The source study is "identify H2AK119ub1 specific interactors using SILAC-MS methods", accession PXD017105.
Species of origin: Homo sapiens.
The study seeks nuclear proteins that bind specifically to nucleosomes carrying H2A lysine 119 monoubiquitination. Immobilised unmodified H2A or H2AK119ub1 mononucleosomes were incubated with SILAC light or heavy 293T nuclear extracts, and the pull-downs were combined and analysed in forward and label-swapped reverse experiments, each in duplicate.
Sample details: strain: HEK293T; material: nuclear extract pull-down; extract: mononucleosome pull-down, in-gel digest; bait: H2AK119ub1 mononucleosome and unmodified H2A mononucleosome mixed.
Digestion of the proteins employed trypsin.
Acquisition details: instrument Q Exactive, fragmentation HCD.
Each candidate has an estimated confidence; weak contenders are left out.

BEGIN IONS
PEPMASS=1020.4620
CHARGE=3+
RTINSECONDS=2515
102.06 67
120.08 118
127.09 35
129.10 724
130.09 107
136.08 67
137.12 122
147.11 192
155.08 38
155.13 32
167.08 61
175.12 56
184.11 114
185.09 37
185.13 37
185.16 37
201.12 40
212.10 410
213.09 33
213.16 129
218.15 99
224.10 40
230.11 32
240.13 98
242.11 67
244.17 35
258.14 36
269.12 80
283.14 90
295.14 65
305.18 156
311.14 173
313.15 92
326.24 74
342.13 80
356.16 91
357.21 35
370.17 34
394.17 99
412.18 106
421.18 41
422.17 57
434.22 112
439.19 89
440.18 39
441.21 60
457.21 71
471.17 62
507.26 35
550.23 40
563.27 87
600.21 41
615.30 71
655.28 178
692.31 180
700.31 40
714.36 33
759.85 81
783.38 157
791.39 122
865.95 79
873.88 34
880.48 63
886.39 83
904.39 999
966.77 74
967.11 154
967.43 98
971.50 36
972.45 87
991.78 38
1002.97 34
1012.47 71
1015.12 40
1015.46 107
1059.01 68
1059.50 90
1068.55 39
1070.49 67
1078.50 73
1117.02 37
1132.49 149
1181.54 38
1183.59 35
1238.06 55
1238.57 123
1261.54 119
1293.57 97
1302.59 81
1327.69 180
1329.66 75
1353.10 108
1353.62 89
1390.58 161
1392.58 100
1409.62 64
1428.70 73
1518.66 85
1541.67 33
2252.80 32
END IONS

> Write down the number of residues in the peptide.
It contains 27 residues.

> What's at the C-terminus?
It is lysine (K).

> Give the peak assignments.
y1 = 147.11, y2 = 218.15, y3 = 305.18, y4 = 434.22, y5 = 563.27, y6 = 692.31, y8 = 904.39, y10 = 1132.49, y11 = 1261.54, y12 = 1390.58, y13 = 1518.66, y13^2+ = 759.85, y15^2+ = 873.88, y18^2+ = 1059.01, y21^2+ = 1238.06, y24^2+ = 1409.62, y25^3+ = 972.45, b3 = 242.11, b4 = 356.16, b5 = 457.21, b19^2+ = 1078.50, y1-18 = 129.10, y1-17 = 130.09, y2-17 = 201.12, y8-18 = 886.39, y22-17^2+ = 1293.57, b3-18 = 224.10, b5-18 = 439.19, b5-17 = 440.18, b18-17^2+ = 1012.47, int(GPN) = 269.12, int(PNT-18) = 295.14, int(PNT) = 313.15, int(PDE) = 342.13, int(KEV) = 357.21, int(GPNT) = 370.17, int(PNTQ) = 441.21, int(PDEE) = 471.17, int(PDEEE) = 600.21, immonium E = 102.06, y21^2+ M+1 = 1238.57

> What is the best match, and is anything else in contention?
SGPNTQNEDIEKEVKEEIDPDEEESAK - confident